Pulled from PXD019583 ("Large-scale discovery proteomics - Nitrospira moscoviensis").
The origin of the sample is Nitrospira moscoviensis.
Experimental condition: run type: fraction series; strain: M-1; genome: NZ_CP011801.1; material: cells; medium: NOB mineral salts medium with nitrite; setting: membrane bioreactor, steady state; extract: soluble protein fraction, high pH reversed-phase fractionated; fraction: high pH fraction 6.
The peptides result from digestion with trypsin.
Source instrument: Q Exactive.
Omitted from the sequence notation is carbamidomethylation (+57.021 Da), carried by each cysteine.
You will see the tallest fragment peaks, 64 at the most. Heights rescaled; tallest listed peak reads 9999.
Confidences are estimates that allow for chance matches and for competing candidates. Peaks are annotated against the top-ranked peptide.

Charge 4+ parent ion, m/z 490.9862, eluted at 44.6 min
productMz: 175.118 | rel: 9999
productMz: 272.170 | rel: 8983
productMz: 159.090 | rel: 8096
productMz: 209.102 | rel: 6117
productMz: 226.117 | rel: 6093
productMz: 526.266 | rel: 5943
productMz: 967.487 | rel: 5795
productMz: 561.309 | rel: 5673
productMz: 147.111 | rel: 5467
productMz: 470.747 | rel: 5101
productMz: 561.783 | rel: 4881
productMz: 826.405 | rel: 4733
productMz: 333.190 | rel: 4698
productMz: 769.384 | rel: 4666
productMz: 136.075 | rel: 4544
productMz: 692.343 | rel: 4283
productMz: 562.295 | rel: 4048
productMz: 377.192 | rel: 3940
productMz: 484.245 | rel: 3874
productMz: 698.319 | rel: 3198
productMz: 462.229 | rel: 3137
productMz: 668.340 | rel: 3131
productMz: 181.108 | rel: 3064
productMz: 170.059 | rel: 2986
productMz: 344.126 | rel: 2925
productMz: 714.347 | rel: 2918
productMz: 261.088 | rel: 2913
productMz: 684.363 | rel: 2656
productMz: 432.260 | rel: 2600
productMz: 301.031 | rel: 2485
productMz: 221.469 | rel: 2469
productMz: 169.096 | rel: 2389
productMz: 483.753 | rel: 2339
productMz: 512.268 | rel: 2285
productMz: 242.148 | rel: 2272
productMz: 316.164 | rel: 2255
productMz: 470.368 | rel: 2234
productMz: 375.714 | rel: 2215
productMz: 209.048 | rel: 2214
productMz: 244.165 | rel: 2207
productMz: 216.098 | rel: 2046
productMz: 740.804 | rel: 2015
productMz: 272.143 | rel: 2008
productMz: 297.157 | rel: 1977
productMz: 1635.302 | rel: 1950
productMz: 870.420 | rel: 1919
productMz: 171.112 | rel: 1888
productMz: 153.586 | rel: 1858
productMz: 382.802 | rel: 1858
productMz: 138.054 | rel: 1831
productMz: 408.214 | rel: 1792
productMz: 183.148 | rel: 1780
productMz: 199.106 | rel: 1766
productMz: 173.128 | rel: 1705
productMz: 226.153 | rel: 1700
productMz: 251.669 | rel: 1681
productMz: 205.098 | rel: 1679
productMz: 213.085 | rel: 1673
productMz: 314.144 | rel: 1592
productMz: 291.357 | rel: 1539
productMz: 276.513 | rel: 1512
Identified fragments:
- 147.111: y1
- 333.190: y2
- 432.260: y3
- 561.309: y4
- 692.343: y5
- 226.153: b2
- 242.148: b4++
- 826.405: b7
- 462.229: b8++
- 526.266: b9++
- 561.783: b10++
- 316.164: y2-NH3
- 272.143: y4-H2O++
- 169.096: b3-H2O++
- 344.126: internal-PMD
- 159.090: immonium W
Putative IDs:
1. KPEKPMDPQAM[Oxidation]MEVWK (high)
PTMs: oxidation on M11; Molecular formula: C86H137N21O25S3; Mass error: -5.1 ppm; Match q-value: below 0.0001; From protein: DUF1579 domain-containing protein (NITMOv2_0449, A0A0K2G7H0); Precursor neutral mass: 1959.916 Da; Residues the ladder does not order: K1-P2, E3-K4, P5-D7